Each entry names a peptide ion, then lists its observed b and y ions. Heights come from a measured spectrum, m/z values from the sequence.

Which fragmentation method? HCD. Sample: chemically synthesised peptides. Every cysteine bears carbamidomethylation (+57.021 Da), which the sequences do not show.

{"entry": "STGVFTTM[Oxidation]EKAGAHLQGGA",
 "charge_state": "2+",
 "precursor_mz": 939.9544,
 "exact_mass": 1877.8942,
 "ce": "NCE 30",
 "ms2": [[147.076, 9, "y2"], [189.087, 19, "b2"], [246.108, 57, "b3"], [332.156, 61, "y4"], [345.177, 100, "b4"], [445.241, 23, "y5"], [492.245, 18, "b5"], [582.299, 45, "y6"], [593.288, 19, "y12++"], [593.293, 19, "b6"], [643.812, 10, "y13++"], [653.337, 18, "y7"], [694.335, 25, "y14++"], [694.341, 25, "b7"], [710.358, 40, "y8"], [717.838, 29, "b14++"], [767.870, 46, "y15++"], [774.380, 19, "b15++"], [781.395, 37, "y9"], [817.404, 12, "y16++"], [838.409, 34, "b16++"], [845.914, 19, "y17++"], [909.490, 31, "y10"], [1038.533, 30, "y11"], [1169.551, 9, "b11"], [1185.568, 27, "y12"], [1286.616, 32, "y13"], [1297.609, 10, "b13"], [1387.663, 39, "y14"], [1434.668, 12, "b14"], [1534.732, 26, "y15"]]}

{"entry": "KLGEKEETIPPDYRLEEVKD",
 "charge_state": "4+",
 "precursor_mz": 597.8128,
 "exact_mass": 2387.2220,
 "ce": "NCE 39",
 "ms2": [[134.045, 29, "y1"], [242.186, 15, "b2"], [262.140, 100, "y2"], [299.208, 4, "b3"], [361.208, 21, "y3"], [428.250, 29, "b4"], [444.743, 7, "y7++"], [454.230, 18, "y11+++"], [458.243, 15, "b8++"], [490.251, 4, "y4"], [526.275, 36, "y8++"], [556.345, 19, "b5"], [563.311, 4, "b10++"], [583.788, 5, "y9++"], [632.314, 38, "y10++"], [680.841, 86, "y11++"], [685.388, 8, "b6"], [814.430, 17, "b7"], [915.478, 29, "b8"], [1028.562, 20, "b9"], [1051.542, 27, "y8"], [1130.571, 24, "y19++"], [1166.569, 10, "y9"], [1263.622, 32, "y10"], [1360.674, 7, "y11"]]}

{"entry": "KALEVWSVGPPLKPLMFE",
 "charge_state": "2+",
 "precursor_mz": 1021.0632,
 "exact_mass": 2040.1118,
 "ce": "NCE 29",
 "ms2": [[148.060, 5, "y1"], [200.139, 4, "b2"], [295.129, 15, "y2"], [313.223, 9, "b3"], [426.169, 5, "y3"], [442.266, 23, "b4"], [541.334, 58, "b5"], [636.306, 100, "y5"], [727.414, 44, "b6"], [751.940, 6, "b14++"], [764.401, 25, "y6"], [808.482, 16, "b15++"], [814.446, 32, "b7"], [874.002, 23, "b16++"], [913.514, 91, "b8"], [947.537, 34, "b17++"], [970.536, 48, "b9"], [974.538, 7, "y8"], [1067.588, 10, "b10"], [1071.591, 73, "y9"], [1128.612, 80, "y10"], [1227.681, 17, "y11"], [1277.725, 16, "b12"], [1314.713, 29, "y12"], [1405.820, 19, "b13"], [1500.792, 16, "y13"]]}

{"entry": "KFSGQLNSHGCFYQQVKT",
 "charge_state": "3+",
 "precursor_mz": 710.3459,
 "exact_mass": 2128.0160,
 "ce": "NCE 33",
 "ms2": [[120.066, 14, "y1"], [248.160, 100, "y2"], [276.171, 24, "b2"], [347.229, 12, "y3"], [363.203, 7, "b3"], [431.725, 2, "b8++"], [475.287, 9, "y4"], [500.254, 10, "b9++"], [528.765, 9, "b10++"], [548.283, 8, "b5"], [603.346, 7, "y5"], [608.780, 41, "b11++"], [634.298, 2, "y10++"], [661.367, 7, "b6"], [682.314, 55, "b12++"], [734.836, 5, "y12++"], [763.846, 41, "b13++"], [766.409, 5, "y6"], [775.410, 6, "b7"], [791.378, 6, "y13++"], [827.875, 45, "b14++"], [855.407, 5, "y14++"], [862.442, 11, "b8"], [883.918, 12, "y15++"], [891.904, 24, "b15++"], [913.478, 6, "y7"], [927.434, 17, "y16++"], [999.501, 7, "b9"], [1000.968, 9, "y17++"], [1056.522, 4, "b10"], [1073.508, 4, "y8"], [1130.530, 11, "y9"], [1363.621, 2, "b12"]]}

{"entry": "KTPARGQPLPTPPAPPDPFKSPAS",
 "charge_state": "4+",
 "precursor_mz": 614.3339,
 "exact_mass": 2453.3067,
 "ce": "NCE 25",
 "ms2": [[106.050, 3, "y1"], [177.087, 1, "y2"], [230.150, 1, "b2"], [274.140, 2, "y3"], [361.172, 1, "y4"], [367.198, 5, "y7++"], [415.575, 1, "b12+++"], [447.926, 2, "b13+++"], [471.605, 1, "b14+++"], [473.237, 1, "y9++"], [475.283, 1, "b9++"], [503.956, 7, "b15+++"], [521.764, 100, "y10++"], [574.333, 13, "b11++"], [605.809, 2, "y12++"], [622.859, 1, "b12++"], [636.335, 1, "y6"], [654.335, 2, "y13++"], [671.385, 2, "b13++"], [706.904, 78, "b14++"], [727.732, 1, "b21+++"], [733.388, 7, "y7"], [742.395, 1, "y22+++"], [753.385, 3, "y15++"], [783.762, 1, "b23+++"], [848.415, 1, "y8"], [861.470, 2, "b17++"], [945.468, 10, "y9"], [949.558, 2, "b9"], [1042.520, 3, "y10"], [1147.658, 2, "b11"]]}

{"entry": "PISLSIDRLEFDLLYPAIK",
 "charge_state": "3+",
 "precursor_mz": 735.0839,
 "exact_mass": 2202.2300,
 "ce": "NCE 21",
 "ms2": [[147.113, 3, "y1"], [211.144, 29, "b2"], [298.176, 8, "b3"], [411.260, 5, "b4"], [428.287, 8, "y4"], [441.756, 2, "b8++"], [498.292, 7, "b5"], [498.298, 7, "b9++"], [540.310, 3, "y9++"], [562.819, 11, "b10++"], [591.350, 16, "y5"], [636.353, 5, "b11++"], [693.867, 15, "b12++"], [704.434, 12, "y6"], [726.403, 3, "b7"], [739.424, 3, "y12++"], [750.409, 20, "b13++"], [796.938, 6, "y13++"], [806.951, 17, "b14++"], [817.518, 6, "y7"], [853.480, 8, "y14++"], [888.483, 7, "b15++"], [896.996, 28, "y15++"], [932.545, 3, "y8"], [953.538, 8, "y16++"], [972.527, 1, "b17++"], [997.054, 100, "y17++"], [1029.069, 4, "b18++"], [1053.596, 9, "y18++"], [1079.614, 5, "y9"], [1124.631, 3, "b10"]]}

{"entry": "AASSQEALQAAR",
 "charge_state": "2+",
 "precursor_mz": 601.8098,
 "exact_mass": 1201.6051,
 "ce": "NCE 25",
 "ms2": [[143.081, 41, "b2"], [175.119, 28, "y1"], [230.114, 31, "b3"], [246.156, 28, "y2"], [317.146, 10, "b4"], [317.193, 59, "y3"], [443.741, 25, "y8++"], [445.204, 10, "b5"], [445.252, 64, "y4"], [487.257, 23, "y9++"], [530.773, 55, "y10++"], [558.336, 67, "y5"], [566.291, 16, "y11++"], [574.247, 23, "b6"], [629.373, 90, "y6"], [645.284, 13, "b7"], [758.416, 100, "y7"], [886.474, 46, "y8"], [957.464, 5, "b10"], [973.506, 27, "y9"], [1028.501, 4, "b11"], [1060.538, 26, "y10"]]}

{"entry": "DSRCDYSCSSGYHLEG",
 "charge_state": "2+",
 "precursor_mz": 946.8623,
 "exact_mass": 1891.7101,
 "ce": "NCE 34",
 "ms2": [[203.066, 4, "b2"], [318.166, 7, "y3"], [359.167, 22, "b3"], [455.225, 67, "y4"], [519.198, 17, "b4"], [522.679, 7, "b8++"], [566.195, 7, "b9++"], [618.288, 6, "y5"], [634.225, 84, "b5"], [638.222, 6, "b11++"], [788.283, 100, "b13++"], [797.288, 29, "b6"], [844.825, 17, "b14++"], [884.320, 29, "b7"], [889.349, 8, "y15++"], [909.346, 26, "b15++"], [1044.351, 17, "b8"], [1096.436, 5, "y10"], [1131.383, 11, "b9"], [1218.415, 10, "b10"], [1275.437, 83, "b11"], [1438.500, 90, "b12"]]}